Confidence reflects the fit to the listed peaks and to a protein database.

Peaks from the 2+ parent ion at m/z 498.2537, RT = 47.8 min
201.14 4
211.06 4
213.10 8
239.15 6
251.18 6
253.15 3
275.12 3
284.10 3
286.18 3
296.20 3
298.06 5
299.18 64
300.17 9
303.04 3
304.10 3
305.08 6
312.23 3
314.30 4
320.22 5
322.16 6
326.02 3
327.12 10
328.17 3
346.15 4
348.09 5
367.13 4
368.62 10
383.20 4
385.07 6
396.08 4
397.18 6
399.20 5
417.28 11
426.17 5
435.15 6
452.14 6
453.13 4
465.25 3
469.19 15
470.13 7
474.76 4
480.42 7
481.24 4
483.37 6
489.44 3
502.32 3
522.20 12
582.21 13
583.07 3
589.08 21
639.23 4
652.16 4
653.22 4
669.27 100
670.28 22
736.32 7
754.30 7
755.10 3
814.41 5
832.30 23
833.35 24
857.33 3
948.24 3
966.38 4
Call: YYSLFFR, 99%
Molecular formula: C51H66N10O11
Theoretical neutral mass: 994.4913 Da
Share of listed intensity explained: 50%
Organism: Bacillus subtilis
Observed mass: 994.493 Da
Peak labels:
201.14 4 none
211.06 4 none
213.10 8 none
239.15 6 none
251.18 6 none
253.15 3 none
275.12 3 none
284.10 3 none
286.18 3 none
296.20 3 none
298.06 5 none
299.18 64 a2
300.17 9 none
303.04 3 none
304.10 3 y2-H2O
305.08 6 y2-NH3
312.23 3 none
314.30 4 none
320.22 5 none
322.16 6 y2
326.02 3 none
327.12 10 b2
328.17 3 none
346.15 4 none
348.09 5 none
367.13 4 none
368.62 10 none
383.20 4 none
385.07 6 none
396.08 4 b3-H2O
397.18 6 none
399.20 5 none
417.28 11 none
426.17 5 none
435.15 6 none
452.14 6 y3-NH3
453.13 4 none
465.25 3 none
469.19 15 y3
470.13 7 none
474.76 4 none
480.42 7 none
481.24 4 none
483.37 6 none
489.44 3 none
502.32 3 none
522.20 12 none
582.21 13 y4
583.07 3 y4 M+1
589.08 21 none
639.23 4 none
652.16 4 none
653.22 4 none
669.27 100 y5
670.28 22 y5 M+1
736.32 7 none
754.30 7 none
755.10 3 none
814.41 5 y6-H2O
832.30 23 y6
833.35 24 none
857.33 3 none
948.24 3 none
966.38 4 none

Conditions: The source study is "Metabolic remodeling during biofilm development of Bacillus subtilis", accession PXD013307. The sample was prepared from Bacillus subtilis subsp. subtilis NCIB 3610 = ATCC 6051 = DSM 10. Sample details: strain: NCIB 3610; material: pellicle biofilm cells; time: 32 h. enzyme=trypsin. Fragmented using HCD. Fragment m/z values are accurate only to about 0.5.